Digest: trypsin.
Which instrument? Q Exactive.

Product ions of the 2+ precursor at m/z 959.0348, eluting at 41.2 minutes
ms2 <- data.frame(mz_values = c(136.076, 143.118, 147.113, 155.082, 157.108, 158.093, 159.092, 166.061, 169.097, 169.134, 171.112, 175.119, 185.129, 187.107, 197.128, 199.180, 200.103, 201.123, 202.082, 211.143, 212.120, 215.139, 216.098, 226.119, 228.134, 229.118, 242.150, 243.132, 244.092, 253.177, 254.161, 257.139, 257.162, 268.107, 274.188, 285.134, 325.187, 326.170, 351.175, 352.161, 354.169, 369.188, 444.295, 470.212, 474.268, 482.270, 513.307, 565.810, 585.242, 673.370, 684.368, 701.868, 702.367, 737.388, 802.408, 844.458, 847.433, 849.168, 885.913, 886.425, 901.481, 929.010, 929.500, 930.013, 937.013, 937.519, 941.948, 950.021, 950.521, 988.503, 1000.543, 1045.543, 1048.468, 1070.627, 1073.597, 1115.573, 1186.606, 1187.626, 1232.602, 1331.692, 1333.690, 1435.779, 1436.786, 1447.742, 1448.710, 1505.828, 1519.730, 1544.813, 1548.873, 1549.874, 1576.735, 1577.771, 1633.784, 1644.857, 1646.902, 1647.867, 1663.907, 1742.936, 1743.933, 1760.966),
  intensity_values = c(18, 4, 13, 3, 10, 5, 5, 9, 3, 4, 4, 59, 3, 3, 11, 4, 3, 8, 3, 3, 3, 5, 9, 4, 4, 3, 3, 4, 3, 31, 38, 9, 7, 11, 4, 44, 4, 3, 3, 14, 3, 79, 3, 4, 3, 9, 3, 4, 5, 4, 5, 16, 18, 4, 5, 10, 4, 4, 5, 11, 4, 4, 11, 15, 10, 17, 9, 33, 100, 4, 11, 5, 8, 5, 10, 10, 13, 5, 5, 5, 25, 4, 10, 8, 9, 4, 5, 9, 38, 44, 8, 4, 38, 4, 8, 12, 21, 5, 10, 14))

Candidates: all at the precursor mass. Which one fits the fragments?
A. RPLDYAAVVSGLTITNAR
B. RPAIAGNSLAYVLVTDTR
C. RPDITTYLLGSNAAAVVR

C, which is RPDITTYLLGSNAAAVVR.

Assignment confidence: 0.99
Assigned peaks: 175.119 y1; 274.188 y2; 444.295 y4; 844.458 y9; 1070.627 y11; 1435.779 y14; 1548.873 y15; 1663.907 y16; 1760.966 y17; 254.161 b2; 369.188 b3; 482.270 b4; 684.368 b6; 847.433 b7; 1073.597 b9; 565.810 b10++; 1331.692 b12; 701.868 b13++; 737.388 b14++; 1544.813 b15; 1742.936 b17; 157.108 y1-H2O; 158.093 y1-NH3; 257.162 y2-NH3; 1743.933 y17-NH3; 351.175 b3-H2O; 352.161 b3-NH3; 950.021 precursor-H2O++; 950.521 precursor-NH3++; 143.118 internal-LG-CO; 171.112 internal-LG; 197.128 internal-IT-H2O; 201.123 internal-DI-CO; 202.082 internal-SN; 215.139 internal-IT; 229.118 internal-DI; 242.150 internal-AAV; 326.170 internal-PDI; 136.076 imm Y; 702.367 b13++ M+1; 1549.874 y15 M+1